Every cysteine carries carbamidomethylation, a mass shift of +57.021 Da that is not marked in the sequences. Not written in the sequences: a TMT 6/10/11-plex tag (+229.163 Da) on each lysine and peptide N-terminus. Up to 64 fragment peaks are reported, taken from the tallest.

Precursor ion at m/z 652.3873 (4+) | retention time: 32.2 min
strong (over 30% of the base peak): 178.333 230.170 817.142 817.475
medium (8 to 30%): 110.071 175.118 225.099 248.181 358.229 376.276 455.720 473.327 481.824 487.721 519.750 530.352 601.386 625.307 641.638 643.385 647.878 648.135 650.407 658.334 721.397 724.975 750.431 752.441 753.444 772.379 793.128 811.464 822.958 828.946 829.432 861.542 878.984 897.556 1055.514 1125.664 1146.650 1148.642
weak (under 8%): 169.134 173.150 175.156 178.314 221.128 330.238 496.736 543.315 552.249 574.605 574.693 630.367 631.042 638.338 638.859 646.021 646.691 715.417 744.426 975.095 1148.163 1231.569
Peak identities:
whole tag: 230.17
a1: 330.24
b1: 358.23
y1: 376.28
y4++: 481.82
b3: 543.32
y9+++: 574.69
parent-H2O++++: 647.88
parent-NH3++++: 648.14
y11+++: 650.41
b4: 658.33
y6++: 724.98
b14+++: 744.43
y14+++: 750.43
b5: 772.38
b11++: 822.96
y9++: 861.54
y11++: 975.10
ID: QGQDNLSSVKETQKK
Match confidence: 99%
Not ruled out: none
Mods: only the fixed ones
Elemental formula: C101[13C]16H200N26[15N]4O35
Intensity explained: 31%
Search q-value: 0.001
Protein match: Endoplasmic reticulum resident protein 29 (ERP29, P30040)
Residues whose order the peaks leave open: G2-Q3, S7-V9, K10-E11, T12-K14

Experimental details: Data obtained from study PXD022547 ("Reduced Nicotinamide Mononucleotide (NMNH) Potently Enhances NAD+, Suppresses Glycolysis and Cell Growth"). Origin (species): Homo sapiens. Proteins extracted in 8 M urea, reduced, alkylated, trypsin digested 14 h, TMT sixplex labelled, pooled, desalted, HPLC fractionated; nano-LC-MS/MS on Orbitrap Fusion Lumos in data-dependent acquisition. Recorded for this sample: material: cultured cells. Digest: trypsin. Instrument used: Orbitrap Fusion Lumos. Fragmentation used: HCD.